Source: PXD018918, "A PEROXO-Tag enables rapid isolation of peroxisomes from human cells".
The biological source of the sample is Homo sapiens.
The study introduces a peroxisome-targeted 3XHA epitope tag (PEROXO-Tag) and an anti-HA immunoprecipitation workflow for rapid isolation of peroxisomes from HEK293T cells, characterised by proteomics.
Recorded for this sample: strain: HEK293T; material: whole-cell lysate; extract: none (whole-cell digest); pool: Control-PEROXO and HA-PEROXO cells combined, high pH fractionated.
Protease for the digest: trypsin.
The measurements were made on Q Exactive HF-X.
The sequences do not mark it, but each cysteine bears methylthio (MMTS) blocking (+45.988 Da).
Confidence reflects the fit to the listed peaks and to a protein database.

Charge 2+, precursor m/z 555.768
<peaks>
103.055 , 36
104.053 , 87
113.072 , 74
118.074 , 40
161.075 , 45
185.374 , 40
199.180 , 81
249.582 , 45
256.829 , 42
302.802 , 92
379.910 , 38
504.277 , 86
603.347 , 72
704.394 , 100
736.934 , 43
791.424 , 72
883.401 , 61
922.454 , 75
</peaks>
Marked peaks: 504.277: y4, 603.347: y5 +V, 704.394: y6 +T, 791.424: y7 +S, 161.075: a2, 104.053: M immonium
Likeliest peptide: GMMSTVTEVR
Conf.: 0.99
Mods: none; Molecular formula: C44H79N13O16S2; Calculated mass: 1109.5209 Da; Share of listed intensity explained: 41%; Bonds covered: 4 of 9; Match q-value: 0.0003; From protein: Proteasome adapter and scaffold protein ECM29 (ECPAS, Q5VYK3); Protein positions: 1262-1271; Protein's organism: Homo sapiens; Precursor neutral mass: 1109.521 Da